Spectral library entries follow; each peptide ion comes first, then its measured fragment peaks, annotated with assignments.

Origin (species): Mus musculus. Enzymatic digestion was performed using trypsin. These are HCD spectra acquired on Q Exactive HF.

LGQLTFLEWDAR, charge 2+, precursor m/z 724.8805
120.08	36	imm F
129.07	6	?
129.10	15	?
136.08	41	?
143.12	14	a2
147.11	10	?
158.09	6	y1-17
159.09	7	imm W
169.06	7	?
171.11	29	b2
175.12	29	y1
186.09	18	int GQ
187.11	6	?
187.14	9	int LT-28
188.14	12	?
196.14	4	?
197.13	13	int LT-18
199.11	5	?
201.12	5	?
214.15	9	int QL-28
215.14	13	int LT
217.14	5	?
225.12	5	int LE-18
233.16	7	?
237.12	5	?
242.15	6	int QL
243.13	7	int LE
244.17	26	?
246.16	100	y2
254.15	9	?
256.18	5	?
271.18	12	a3
283.14	18	?
295.17	5	?
299.17	75	b3
300.18	9	?
326.17	5	?
327.17	6	?
344.20	7	?
361.18	9	y3
365.18	6	?
367.23	10	?
382.21	6	?
384.26	5	?
443.70	5	?
468.26	13	?
547.26	23	y4
581.35	8	?
676.31	29	y5
745.36	6	?
771.42	6	?
772.37	8	y6-17
789.39	39	y6
810.45	5	?
811.44	9	?
886.40	7	?
901.42	7	?
915.47	8	?
936.46	49	y7
938.48	5	?
985.47	4	?
1037.51	60	y8
1150.59	24	y9
1335.67	5	y11
Posterior probability: 99%

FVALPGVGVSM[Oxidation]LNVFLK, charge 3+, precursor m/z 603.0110
120.08	100	imm F
127.09	4	int PG-28
129.10	25	y1-18
130.09	12	y1-17
136.08	15	?
143.12	11	int VA-28
147.11	20	y1
154.05	4	?
155.08	24	int PG
157.13	6	?
159.09	5	?
171.11	6	int VA
172.11	4	?
173.13	11	?
175.12	4	?
183.15	6	int LP-28
185.17	4	?
186.12	4	int NV-28
187.15	6	?
197.13	4	?
201.12	10	?
211.14	5	int LP
213.09	5	?
214.12	5	int NV
219.15	56	a2
226.12	9	?
226.15	9	?
228.14	5	int LN
229.12	4	?
233.16	4	?
235.07	5	int SM[Oxidation]
237.12	6	?
245.13	5	?
247.14	38	b2
254.15	15	int PGV
260.20	14	y2
283.18	4	?
284.20	4	int VAL
311.17	13	int PGVG
318.18	37	b3
382.24	6	?
403.27	5	a4
407.27	13	y3
410.24	7	int PGVGV
431.27	5	b4
441.25	4	?
447.24	4	?
452.27	4	?
496.77	5	?
497.27	8	int PGVGVS
506.33	4	y4
585.34	5	b6
587.35	5	?
620.30	5	?
620.39	10	?
688.88	5	y13^2+
689.39	6	y13^2+ 13C
733.46	15	y6
741.43	4	b8
816.49	4	y7-64
848.38	4	?
903.53	13	y8-64
967.53	13	y8
1059.63	4	y10-64
Posterior probability: 99%

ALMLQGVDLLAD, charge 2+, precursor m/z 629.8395
120.08	100	?
129.10	12	?
130.05	7	?
130.07	7	?
130.09	5	?
133.09	11	?
134.05	33	y1
136.08	28	?
141.10	4	?
147.08	8	?
147.11	5	?
157.13	32	a2
159.08	6	?
159.09	16	?
166.09	9	?
171.11	5	?
173.13	9	?
175.12	8	?
183.11	5	?
183.15	6	?
185.13	24	b2
185.16	5	?
187.07	5	y2-18
187.09	5	?
188.07	8	?
199.18	9	?
201.12	18	?
205.08	44	y2
216.10	14	?
217.14	9	?
227.18	7	?
228.13	7	?
229.12	14	?
242.15	7	?
245.13	6	?
247.11	5	?
253.12	11	?
265.09	5	?
265.12	6	?
271.15	10	?
272.13	5	int GVD
292.13	7	?
293.11	6	?
300.15	4	y3-18
316.17	16	b3
341.22	4	?
342.20	10	int DLL
373.19	6	int MLQ
385.21	5	int GVDL
388.19	5	?
400.18	8	int QGVD
406.20	4	?
411.20	6	?
486.27	4	int LMLQ
496.24	6	?
513.27	6	?
555.28	5	?
557.31	10	b5
614.33	5	b6
665.32	5	?
813.45	4	?
828.43	13	b8
829.42	6	?
941.52	6	b9
Posterior probability: 99%

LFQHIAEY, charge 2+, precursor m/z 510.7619
120.08	100	imm F
123.04	9	?
129.10	32	?
130.05	10	?
130.09	5	?
136.07	5	?
136.08	77	imm Y
147.04	6	?
147.08	5	?
147.11	11	?
155.08	7	?
156.08	8	?
157.13	6	?
159.09	7	?
165.05	62	?
173.09	9	?
173.13	13	?
175.12	11	?
178.13	5	?
182.08	63	y1
182.10	5	?
183.15	13	?
185.16	11	?
199.18	5	?
201.09	11	?
201.12	6	?
219.15	7	?
221.10	7	?
223.16	15	?
233.17	47	a2
247.11	23	?
249.10	33	?
251.15	25	?
261.16	7	b2
266.12	15	?
276.13	6	?
288.20	11	?
293.11	31	y2-18
306.19	5	?
334.19	7	?
362.18	15	?
379.21	18	int QHI
389.22	10	b3
397.26	6	?
405.76	7	?
413.19	24	int FQH
433.22	6	?
444.29	6	?
451.23	7	int HIAE
498.28	15	a4
526.28	32	b4
593.38	12	?
597.31	10	?
600.37	7	?
605.33	7	?
611.36	10	a5
632.31	8	y5
639.36	12	b5
650.36	6	?
710.40	9	b6
726.36	8	?
810.51	11	?
857.48	7	?
864.45	7	?
Posterior probability: 99%